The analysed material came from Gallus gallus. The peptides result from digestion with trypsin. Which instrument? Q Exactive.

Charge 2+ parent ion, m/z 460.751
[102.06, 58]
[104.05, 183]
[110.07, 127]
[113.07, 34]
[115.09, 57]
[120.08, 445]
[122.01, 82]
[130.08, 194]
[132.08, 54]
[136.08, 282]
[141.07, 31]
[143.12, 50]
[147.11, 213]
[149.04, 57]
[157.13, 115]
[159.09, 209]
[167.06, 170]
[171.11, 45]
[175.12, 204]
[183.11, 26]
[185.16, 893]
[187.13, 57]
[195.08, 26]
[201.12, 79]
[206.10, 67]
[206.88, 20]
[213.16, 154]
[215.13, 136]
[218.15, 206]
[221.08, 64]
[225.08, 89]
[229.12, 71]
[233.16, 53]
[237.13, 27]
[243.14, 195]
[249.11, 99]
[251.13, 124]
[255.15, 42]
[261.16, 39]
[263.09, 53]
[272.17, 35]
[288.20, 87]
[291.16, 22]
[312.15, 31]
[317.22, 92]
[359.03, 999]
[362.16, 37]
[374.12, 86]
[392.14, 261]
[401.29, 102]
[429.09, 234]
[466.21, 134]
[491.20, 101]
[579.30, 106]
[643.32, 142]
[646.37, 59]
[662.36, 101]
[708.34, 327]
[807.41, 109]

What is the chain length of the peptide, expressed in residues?
A total of 8 residues.

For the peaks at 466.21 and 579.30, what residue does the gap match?
The spacing comes out at 113.09. That corresponds to leucine or isoleucine (L/I), residue mass 113.08.

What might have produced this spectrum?
1) LVELC[Methylthio]VAK, confident, 99%

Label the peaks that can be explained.
147.11 -> y1; 218.15 -> y2; 317.22 -> y3; 466.21 -> y4; 579.30 -> y5; 708.34 -> y6; 807.41 -> y7; 213.16 -> b2; 201.12 -> y2-NH3; 185.16 -> a2; 491.20 -> internal VELC[Methylthio]; 102.06 -> immonium E

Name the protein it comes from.
ubiquitinyl hydrolase 1 (USP9, E1BWJ5), residues 155 to 162; it is shared, with other genes numbering 1.

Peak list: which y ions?
y1, y2, y3, y4, y5, y6 and y7.

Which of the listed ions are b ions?
b2.

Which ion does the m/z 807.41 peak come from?
The peak at m/z 807.41 belongs to y7, i.e. the last 7 residues (VELCVAK), charge 1+.